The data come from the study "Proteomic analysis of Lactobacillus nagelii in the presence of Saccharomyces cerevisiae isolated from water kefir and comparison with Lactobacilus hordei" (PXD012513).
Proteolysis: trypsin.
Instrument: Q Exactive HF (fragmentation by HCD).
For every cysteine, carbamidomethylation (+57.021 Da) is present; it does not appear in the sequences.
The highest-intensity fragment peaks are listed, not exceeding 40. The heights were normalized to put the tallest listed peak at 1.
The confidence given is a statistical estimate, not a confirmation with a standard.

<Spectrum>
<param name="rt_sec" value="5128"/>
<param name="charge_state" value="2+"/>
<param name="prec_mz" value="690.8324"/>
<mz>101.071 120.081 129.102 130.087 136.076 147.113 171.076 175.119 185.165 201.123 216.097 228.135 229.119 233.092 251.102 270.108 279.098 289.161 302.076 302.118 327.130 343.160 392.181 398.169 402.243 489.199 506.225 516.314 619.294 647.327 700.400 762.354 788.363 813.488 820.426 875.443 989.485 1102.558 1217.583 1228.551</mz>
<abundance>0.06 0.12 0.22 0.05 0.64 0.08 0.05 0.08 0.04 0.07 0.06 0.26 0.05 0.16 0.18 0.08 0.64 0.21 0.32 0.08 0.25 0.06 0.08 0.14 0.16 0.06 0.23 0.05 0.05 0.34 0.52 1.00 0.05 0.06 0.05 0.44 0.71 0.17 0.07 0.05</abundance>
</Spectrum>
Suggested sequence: YDINIDNMINR
Chance of being right: 0.99
Chemical formula: C58H93N17O20S
Calculated monoisotopic mass: 1379.6503 Da
Share of listed intensity explained: 68%
Protein match: D-3-phosphoglycerate dehydrogenase (BSQ49_11115, A0A3Q8CDC4)
Protein's organism: Liquorilactobacillus hordei
Assignments: y1 at 175.119, y2 at 289.161, y3 at 402.243, y5 at 647.327, y6 at 762.354, y7 at 875.443, y8 at 989.485, y9 at 1102.558, y10 at 1217.583, b2 at 279.098, b3 at 392.181, b4 at 506.225, b4-NH3 at 489.199, a2 at 251.102, int. DI-CO at 201.123, int. IN at 228.135, int. DI at 229.119, int. DIN at 343.160, Y immonium at 136.076